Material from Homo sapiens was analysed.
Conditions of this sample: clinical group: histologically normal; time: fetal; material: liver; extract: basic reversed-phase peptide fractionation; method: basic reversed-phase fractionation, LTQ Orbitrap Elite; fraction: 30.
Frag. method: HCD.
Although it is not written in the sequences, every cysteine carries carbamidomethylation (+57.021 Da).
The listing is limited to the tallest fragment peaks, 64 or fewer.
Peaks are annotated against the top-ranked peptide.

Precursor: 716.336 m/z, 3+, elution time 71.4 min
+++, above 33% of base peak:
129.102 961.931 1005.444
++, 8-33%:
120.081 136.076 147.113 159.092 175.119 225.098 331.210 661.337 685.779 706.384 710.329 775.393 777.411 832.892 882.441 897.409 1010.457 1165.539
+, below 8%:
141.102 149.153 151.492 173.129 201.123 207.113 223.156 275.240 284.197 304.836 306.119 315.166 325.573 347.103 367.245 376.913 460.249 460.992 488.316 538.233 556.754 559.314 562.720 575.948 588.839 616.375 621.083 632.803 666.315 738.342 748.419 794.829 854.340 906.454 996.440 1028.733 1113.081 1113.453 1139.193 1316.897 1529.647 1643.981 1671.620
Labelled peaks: {"y(1) +R": 175.119, "y(3) +VG": 331.210, "y(4) +E": 460.249, "y(5) +V": 559.314, "y(6) +F": 706.384, "y(7) +A": 777.411, "y(8) +E": 906.454, "y(10) +CV": 1165.539, "y(11)^2 +R": 661.337, "y(13)^2 +ID": 775.393, "y(14)^2 +D": 832.892, "y(15)^2 +E": 897.409, "y(16)^2 +E": 961.931, "y(17)^2 +S": 1005.444, "b(2) +HS": 225.098, "b(11)^2": 685.779, "b(13)^2 +AF": 794.829, "y(17)-H2O^2": 996.440, "b(9)-H2O^2": 562.720, "p-H2O^3": 710.329, "immonium F": 120.081}
Proposed sequence: HSEEDIDRCVEAFVEVGR
Confidence: 99%
Molecular formula: C89H139N27O33S; Monoisotopic mass: 2145.9749 Da; Protein match: 2-amino-3-ketobutyrate coenzyme A ligase, mitochondrial (GCAT, O75600); Residues: 396-413; Observed mass: 2145.986 Da; Order not fixed by the main ion series: I6-D7, C9-V10, V16-G17